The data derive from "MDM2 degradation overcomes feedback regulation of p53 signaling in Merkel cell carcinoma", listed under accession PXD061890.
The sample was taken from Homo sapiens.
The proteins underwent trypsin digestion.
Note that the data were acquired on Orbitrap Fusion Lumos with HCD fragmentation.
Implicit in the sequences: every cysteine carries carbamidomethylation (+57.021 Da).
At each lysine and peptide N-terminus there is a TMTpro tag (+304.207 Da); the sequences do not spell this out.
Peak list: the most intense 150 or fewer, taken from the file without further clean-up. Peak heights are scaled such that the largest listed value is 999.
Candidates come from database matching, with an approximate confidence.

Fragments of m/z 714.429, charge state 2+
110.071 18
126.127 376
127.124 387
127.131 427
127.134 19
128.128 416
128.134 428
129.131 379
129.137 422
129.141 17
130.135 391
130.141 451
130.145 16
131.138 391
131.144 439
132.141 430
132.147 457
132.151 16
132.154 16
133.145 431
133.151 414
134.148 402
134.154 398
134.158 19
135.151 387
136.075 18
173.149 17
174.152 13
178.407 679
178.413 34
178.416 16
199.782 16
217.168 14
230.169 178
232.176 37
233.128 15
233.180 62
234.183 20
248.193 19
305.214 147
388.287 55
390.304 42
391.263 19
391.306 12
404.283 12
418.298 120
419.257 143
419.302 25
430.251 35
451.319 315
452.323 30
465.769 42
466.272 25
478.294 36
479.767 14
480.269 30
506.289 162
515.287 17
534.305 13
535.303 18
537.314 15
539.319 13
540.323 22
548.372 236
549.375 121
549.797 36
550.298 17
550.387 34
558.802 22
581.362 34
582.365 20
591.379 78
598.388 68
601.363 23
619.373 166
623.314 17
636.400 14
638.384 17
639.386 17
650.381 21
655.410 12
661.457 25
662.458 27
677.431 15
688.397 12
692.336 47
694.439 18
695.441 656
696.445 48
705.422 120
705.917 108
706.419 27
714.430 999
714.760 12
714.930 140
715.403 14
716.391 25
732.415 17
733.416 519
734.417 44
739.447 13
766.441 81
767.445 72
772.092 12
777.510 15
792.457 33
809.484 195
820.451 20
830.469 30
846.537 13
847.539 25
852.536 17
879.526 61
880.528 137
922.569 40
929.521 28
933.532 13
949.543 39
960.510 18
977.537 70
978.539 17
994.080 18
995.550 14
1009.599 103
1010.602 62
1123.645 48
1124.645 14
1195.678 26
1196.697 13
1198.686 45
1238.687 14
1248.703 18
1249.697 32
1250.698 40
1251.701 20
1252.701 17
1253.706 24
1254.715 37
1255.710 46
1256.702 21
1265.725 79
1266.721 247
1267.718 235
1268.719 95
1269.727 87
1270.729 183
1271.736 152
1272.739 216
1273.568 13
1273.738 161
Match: NSLNPFK
Match probability: 0.99
Modified residues: only the fixed ones; Elemental formula: C53[13C]14H108N12[15N]4O17; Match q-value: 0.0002; Protein match: Uncharacterized protein C14orf93 (C14orf93, Q9H972); Residues: 377-383; Taxon: Homo sapiens; Precursor neutral mass: 1426.843 Da; Order not fixed by the main ion series: none
Peak identities:
reporter	126.13
reporter	127.12
reporter	127.13
reporter	127.13
reporter	128.13
reporter	128.13
reporter	129.13
reporter	129.14
reporter	129.14
reporter	130.14
reporter	130.14
reporter	130.15
reporter	131.14
reporter	131.14
reporter	132.14
reporter	132.15
reporter	132.15
reporter	132.15
reporter	133.15
reporter	133.15
reporter	134.15
reporter	134.15
reporter	134.16
reporter	135.15
intact tag	305.21
a1	391.26
b1	419.26
y1	451.32
y1 isotope	452.32
a2	478.29
b2	506.29
y2-NH3	581.36
y2-NH3 isotope	582.37
a3	591.38
y2	598.39
b3-H2O	601.36
b3	619.37
y3-H2O	677.43
y3	695.44
y3 isotope	696.45
p-H2O 2+	705.42
p-H2O 2+ isotope	705.92
p-H2O 2+ 2nd isotope	706.42
p 2+	714.43
p 2+ isotope	714.93
b4-NH3	716.39
b4	733.42
b4 isotope	734.42
y4-NH3	792.46
y4	809.48
b5	830.47
y5	922.57
a6	949.54
b6-NH3	960.51
b6	977.54
b6 isotope	978.54
y6	1009.60
y6 isotope	1010.60